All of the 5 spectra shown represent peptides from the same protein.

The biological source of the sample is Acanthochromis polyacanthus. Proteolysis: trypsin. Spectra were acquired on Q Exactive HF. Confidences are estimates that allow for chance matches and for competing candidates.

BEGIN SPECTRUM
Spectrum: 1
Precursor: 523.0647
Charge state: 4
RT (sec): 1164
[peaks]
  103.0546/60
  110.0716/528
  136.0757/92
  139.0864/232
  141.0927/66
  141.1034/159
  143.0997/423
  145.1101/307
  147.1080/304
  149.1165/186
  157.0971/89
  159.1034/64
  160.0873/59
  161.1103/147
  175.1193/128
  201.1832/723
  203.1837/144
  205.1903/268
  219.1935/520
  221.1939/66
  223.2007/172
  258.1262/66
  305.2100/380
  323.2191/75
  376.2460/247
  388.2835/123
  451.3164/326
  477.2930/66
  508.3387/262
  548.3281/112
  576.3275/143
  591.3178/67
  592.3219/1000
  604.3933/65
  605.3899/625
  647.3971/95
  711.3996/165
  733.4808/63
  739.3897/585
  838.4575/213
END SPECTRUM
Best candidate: (itraq8)-ATDFVVDK(itraq8)PGK(itraq8) [99%]
Assigned peaks: 305.21: cleaved tag, 376.25: b1, 451.32: y1, 477.29: b2, 508.34: y2, 592.32: b3, 605.39: y3, 647.40: internal-VDK(itraq8), 711.40: a4, 739.39: b4, 838.46: b5

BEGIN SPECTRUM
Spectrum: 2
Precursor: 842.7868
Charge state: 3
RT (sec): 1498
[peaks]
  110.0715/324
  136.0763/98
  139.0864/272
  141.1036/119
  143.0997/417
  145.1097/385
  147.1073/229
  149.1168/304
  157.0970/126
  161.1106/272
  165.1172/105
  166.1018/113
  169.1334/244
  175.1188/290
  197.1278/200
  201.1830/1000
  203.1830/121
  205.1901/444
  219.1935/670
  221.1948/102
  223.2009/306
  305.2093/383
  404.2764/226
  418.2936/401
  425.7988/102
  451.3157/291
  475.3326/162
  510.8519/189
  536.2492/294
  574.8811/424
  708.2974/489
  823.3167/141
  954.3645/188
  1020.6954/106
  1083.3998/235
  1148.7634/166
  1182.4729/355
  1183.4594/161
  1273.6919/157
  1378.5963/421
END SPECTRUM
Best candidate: (itraq8)-IK(itraq8)VAQPVVEMDGDEMTR [99%]
Assigned peaks: 175.12: y1, 305.21: cleaved tag, 418.29: b1, 425.80: b2^2, 475.33: b3^2, 510.85: b4^2, 536.25: y4, 574.88: b5^2, 708.30: y6, 823.32: y7, 954.36: y8, 1020.70: b4, 1083.40: y9, 1148.76: b5, 1182.47: y10, 1378.60: y12

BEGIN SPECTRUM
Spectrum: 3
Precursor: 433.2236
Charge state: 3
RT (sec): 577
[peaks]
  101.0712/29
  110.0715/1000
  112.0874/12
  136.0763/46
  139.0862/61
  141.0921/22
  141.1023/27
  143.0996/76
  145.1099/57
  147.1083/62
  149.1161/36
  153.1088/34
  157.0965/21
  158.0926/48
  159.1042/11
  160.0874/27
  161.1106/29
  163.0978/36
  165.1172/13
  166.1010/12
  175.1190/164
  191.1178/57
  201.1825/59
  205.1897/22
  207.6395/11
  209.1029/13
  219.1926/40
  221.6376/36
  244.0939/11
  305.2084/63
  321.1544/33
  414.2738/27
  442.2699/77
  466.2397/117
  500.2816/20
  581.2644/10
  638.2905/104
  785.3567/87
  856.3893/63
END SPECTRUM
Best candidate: (itraq8)-HAFGDQYR [99%]
Assigned peaks: 101.07: Q immonium, 110.07: H immonium, 112.09: R-NH3 immonium, 136.08: Y immonium, 158.09: y1-NH3, 175.12: y1, 221.64: b1^2, 244.09: internal-DQ, 321.15: y2-NH3, 414.27: a1, 442.27: b1, 466.24: y3, 581.26: y4, 638.29: y5, 785.36: y6, 856.39: y7

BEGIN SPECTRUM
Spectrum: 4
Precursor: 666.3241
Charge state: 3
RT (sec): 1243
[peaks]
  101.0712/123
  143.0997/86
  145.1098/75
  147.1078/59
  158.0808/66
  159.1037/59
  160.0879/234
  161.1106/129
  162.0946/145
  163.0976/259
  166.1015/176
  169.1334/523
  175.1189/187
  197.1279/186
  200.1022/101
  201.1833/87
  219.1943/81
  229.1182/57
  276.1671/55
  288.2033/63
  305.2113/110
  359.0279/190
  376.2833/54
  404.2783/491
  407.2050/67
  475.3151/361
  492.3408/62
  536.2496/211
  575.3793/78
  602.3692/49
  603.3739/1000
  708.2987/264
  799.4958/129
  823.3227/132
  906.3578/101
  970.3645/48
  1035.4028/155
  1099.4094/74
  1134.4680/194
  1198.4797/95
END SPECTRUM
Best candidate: (itraq8)-VAQPVVEM(ox)DGDEMTR [99%]
Assigned peaks: 101.07: Q immonium, 169.13: internal-PV-CO, 175.12: y1, 197.13: internal-PV, 200.10: internal-AQ, 229.12: internal-VE, 276.17: y2, 305.21: cleaved tag, 376.28: a1, 404.28: b1, 407.21: y3, 475.32: b2, 536.25: y4, 575.38: a3, 603.37: b3, 708.30: y6, 799.50: b5, 823.32: y7, 906.36: y8-CH4SO, 970.36: y8, 1035.40: y9-CH4SO, 1099.41: y9, 1134.47: y10-CH4SO, 1198.48: y10

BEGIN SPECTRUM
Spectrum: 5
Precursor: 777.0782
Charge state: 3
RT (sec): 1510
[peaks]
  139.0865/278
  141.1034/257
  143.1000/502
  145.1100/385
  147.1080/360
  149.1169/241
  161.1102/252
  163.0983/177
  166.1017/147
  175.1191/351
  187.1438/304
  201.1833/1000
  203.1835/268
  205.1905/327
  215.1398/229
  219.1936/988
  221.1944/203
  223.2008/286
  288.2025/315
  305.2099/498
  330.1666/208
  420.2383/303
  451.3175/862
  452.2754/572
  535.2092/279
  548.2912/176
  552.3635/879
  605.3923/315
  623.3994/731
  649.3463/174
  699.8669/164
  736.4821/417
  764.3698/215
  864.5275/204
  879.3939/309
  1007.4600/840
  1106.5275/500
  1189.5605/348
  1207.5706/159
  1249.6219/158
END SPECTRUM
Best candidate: (itraq8)-DQTDDQVTIDSALATK(itraq8) [99%]
Assigned peaks: 187.14: internal-TI-CO, 215.14: internal-TI, 305.21: cleaved tag, 330.17: internal-TID, 420.24: b1, 451.32: y1, 548.29: b2, 552.36: y2, 605.39: y3-H2O, 623.40: y3, 649.35: b3, 736.48: y4, 764.37: b4, 879.39: b5, 1007.46: b6, 1106.53: b7, 1189.56: b8-H2O, 1207.57: b8

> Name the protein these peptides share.
Isocitrate dehydrogenase [NADP] (A0A3Q1G8R7).

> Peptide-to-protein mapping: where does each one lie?
IKVAQPVVEMDGDEMTR (45-61), VAQPVVEMDGDEMTR (47-61), DQTDDQVTIDSALATK (91-106), HAFGDQYR (174-181), ATDFVVDKPGK (182-192).

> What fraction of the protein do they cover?
52 of its 452 residues (12%).